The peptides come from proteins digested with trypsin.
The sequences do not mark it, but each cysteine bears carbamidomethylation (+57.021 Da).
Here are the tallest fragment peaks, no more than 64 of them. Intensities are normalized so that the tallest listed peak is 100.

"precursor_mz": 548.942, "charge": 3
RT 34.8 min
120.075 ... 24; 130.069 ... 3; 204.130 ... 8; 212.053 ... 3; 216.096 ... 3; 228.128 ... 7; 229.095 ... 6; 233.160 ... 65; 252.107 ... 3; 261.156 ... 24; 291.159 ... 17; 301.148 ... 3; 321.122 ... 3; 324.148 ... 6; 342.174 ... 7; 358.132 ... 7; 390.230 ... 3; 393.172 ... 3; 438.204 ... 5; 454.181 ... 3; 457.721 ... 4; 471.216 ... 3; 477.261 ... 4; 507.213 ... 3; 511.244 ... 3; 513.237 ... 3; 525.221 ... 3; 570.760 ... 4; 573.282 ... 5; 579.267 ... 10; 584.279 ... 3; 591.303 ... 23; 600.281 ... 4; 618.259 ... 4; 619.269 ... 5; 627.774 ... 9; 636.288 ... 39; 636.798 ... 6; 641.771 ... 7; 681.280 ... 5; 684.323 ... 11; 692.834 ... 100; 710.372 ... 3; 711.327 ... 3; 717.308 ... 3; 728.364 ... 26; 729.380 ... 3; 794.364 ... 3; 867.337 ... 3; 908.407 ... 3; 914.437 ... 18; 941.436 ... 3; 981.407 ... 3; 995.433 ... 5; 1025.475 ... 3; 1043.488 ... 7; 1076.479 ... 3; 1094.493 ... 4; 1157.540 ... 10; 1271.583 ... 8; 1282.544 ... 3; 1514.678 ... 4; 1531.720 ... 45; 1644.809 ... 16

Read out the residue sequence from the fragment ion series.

For precursor m/z 548.942 and charge 3+: neutral mass 1643.804 Da.

Series: y; read from: C-terminus; start: water plus a proton (19.018):
y2 204.130: +185.112 = a gap, perhaps G + K
y3 291.159: +87.029 = S
y4 390.230: +99.071 = V
y5 477.261: +87.031 = S
y6 591.303: +114.042 = N
y7 728.364: +137.061 = H
y8 914.437: +186.073 = W
y9 1043.488: +129.051 = E
y10 1157.540: +114.052 = N
y11 1271.583: +114.043 = N
y13 1531.720: +260.137 = a gap, perhaps F + L/I, or L/I + M(+15.99)
Going from the last y ion to the whole peptide (MH+): 113.09 = L/I

Result: L{260.137}NNEWHNSVS{185.112}, incomplete where a mass is shown. Any L could be I.

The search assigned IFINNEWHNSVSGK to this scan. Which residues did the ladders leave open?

260.137 = FI (calculated 260.152)
185.112 = GK (calculated 185.116)
The whole peptide comes to 1643.806 Da, against 1643.804 measured.

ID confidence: 99%
Peak annotations:
y2: 204.130
int(IN): 228.128
int(NN): 229.095
a2: 233.160
int(HN): 252.107
b2: 261.156
y3: 291.159
int(NSV): 301.148
int(WH): 324.148
int(INN): 342.174
int(NNE): 358.132
y4: 390.230
int(HNSV): 438.204
y8++: 457.721
int(INNE): 471.216
y5: 477.261
y13+++: 511.244
y9-H2O++: 513.237
int(WHNS): 525.221
y10-NH3++: 570.760
y6-H2O: 573.282
y10++: 579.267
y6: 591.303
y11-NH3++: 627.774
y11++: 636.288
y11++ 13C: 636.798
y12-NH3++: 684.323
y12++: 692.834
y7-NH3: 711.327
y7: 728.364
y7 13C: 729.380
y8: 914.437
y9-H2O: 1025.475
y9: 1043.488
y10: 1157.540
y11: 1271.583
y13-NH3: 1514.678
y13: 1531.720
precursor: 1644.809